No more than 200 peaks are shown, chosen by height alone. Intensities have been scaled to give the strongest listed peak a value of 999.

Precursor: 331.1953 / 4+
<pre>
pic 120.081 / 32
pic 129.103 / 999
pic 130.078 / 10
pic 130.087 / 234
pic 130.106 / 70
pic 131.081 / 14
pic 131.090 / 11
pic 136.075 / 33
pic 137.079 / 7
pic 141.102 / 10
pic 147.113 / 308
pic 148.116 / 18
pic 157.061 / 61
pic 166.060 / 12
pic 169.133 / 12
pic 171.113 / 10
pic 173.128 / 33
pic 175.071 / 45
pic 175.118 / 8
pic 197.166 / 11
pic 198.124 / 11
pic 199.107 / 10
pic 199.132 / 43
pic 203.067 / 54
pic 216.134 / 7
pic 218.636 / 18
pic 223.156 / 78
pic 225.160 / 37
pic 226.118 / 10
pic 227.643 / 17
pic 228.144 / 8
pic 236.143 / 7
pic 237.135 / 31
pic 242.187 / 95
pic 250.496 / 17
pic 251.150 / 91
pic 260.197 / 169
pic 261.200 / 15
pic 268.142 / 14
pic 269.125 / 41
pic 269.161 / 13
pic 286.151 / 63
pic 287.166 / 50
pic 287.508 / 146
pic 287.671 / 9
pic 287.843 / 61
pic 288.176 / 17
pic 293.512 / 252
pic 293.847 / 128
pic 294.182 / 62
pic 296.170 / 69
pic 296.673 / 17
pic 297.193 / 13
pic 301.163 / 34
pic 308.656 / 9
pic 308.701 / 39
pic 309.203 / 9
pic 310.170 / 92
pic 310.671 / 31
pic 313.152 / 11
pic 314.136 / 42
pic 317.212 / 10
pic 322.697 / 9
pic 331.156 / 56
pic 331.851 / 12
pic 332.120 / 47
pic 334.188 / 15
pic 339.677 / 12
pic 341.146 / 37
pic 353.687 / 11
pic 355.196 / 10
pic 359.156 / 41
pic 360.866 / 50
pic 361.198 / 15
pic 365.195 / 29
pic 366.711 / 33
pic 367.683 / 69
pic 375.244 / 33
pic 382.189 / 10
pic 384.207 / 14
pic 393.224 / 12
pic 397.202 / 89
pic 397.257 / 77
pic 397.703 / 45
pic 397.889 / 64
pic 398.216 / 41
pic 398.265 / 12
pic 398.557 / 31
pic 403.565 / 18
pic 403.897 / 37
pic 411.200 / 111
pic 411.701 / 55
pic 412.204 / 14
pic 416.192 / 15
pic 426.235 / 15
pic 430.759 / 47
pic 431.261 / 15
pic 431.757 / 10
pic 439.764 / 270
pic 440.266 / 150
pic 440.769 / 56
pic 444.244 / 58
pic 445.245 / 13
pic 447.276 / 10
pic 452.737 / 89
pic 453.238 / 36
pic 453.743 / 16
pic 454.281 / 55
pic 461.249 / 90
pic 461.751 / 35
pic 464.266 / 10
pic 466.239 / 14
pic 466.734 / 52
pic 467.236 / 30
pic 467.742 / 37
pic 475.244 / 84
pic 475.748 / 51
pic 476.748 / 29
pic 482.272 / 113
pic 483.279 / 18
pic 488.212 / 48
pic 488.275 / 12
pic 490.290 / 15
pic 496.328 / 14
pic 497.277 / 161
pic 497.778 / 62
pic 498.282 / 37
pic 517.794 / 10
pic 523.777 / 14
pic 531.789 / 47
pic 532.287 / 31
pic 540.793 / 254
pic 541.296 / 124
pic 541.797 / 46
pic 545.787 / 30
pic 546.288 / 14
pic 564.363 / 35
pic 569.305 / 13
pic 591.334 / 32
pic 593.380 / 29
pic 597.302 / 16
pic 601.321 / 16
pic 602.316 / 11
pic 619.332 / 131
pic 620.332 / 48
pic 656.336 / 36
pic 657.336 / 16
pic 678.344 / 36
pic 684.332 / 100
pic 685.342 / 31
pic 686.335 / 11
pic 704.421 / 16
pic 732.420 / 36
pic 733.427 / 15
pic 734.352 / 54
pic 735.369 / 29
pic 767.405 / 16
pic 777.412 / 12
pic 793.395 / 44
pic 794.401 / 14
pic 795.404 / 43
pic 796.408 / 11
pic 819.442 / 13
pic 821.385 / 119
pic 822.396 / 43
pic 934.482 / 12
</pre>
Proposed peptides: {"LKSDERPVHIK": "99%"}
PTMs: none
Elemental formula: C58H100N18O17
Error: +0.5 ppm
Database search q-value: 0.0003
Taxon: Mus musculus
Residues the ladder does not order: none
Labelled peaks: 129.10 = y1-H2O; 147.11 = y1; 439.76 = y7 2+; 540.79 = y9 2+; 293.51 = y7 3+; 130.09 = y1-NH3; 260.20 = y2; 497.28 = y8 2+; 440.27 = y7 2+ isotope; 293.85 = y7 3+ isotope; 541.30 = y9 2+ isotope; 482.27 = int ERPV; 242.19 = b2; 397.26 = y3; 130.11 = y1-H2O isotope; 497.78 = y8 2+ isotope; 294.18 = y7 3+ 2nd isotope; 444.24 = b4; 440.77 = y7 2+ 2nd isotope; 360.87 = y9 3+; 488.21 = int SDER; 531.79 = b9 2+; 430.76 = y7-H2O 2+; 541.80 = y9 2+ 2nd isotope; 199.13 = y3 2+; 225.16 = b2-NH3; 498.28 = y8 2+ 2nd isotope; 375.24 = y6 2+; 532.29 = b9 2+ isotope; 593.38 = y5; 365.20 = b6 2+; 483.28 = int ERPV isotope; 403.57 = y10 3+; 148.12 = y1 isotope; 250.50 = y6 3+; 426.24 = b4-H2O; 334.19 = int PVH; 490.29 = int RPVH; 361.20 = y9 3+ isotope; 261.20 = y2 isotope; 431.26 = y7-H2O 2+ isotope; 496.33 = y4; 445.25 = b4 isotope; 297.19 = y5 2+; 488.28 = y8-H2O 2+; 131.09 = y1-NH3 isotope

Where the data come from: Material from Mus musculus was analysed. Anti-DICER or rabbit IgG immunoprecipitation from 17–18 dpp testis lysate, on-bead trypsin digestion; Easy-nLC1200 C18 nanoLC, 30 min gradient, Q Exactive HF-X data-dependent HCD top10; Mascot/Proteome Discoverer search. Sample details: material: testis lysate; time: 17-18 days postpartum; treatment: anti-DICER immunoprecipitation; extract: immunoprecipitate, on-bead trypsin digest. Proteins were proteolysed with trypsin. The measurements used Q Exactive HF-X as the mass spectrometer and HCD for fragmentation.